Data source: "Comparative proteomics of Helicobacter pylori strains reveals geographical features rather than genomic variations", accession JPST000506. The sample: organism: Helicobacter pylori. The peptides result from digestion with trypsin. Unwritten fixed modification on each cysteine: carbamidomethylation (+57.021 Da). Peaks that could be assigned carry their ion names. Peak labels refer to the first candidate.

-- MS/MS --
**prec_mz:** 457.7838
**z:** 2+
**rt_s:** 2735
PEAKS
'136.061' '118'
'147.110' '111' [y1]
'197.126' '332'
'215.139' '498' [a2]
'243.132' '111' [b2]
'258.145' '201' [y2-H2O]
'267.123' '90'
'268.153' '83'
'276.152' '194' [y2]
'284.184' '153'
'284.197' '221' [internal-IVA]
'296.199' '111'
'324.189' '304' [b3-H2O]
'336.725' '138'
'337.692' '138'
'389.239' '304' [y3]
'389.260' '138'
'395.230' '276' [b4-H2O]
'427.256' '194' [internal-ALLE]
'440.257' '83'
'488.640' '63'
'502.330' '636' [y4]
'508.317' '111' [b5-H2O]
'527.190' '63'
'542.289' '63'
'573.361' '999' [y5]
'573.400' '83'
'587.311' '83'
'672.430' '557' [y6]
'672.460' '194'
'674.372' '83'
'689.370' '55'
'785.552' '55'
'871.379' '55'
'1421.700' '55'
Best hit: EIVALLEK, firm, 99%
Formula: C42H75N9O13; Theoretical neutral mass: 913.5484 Da; Share of listed intensity explained: 68%; Backbone bonds with an ion: 6 of 7; From protein: Zinc protease PqqE (pqqE, O25656); Residues: 354-361; Taxon: Helicobacter pylori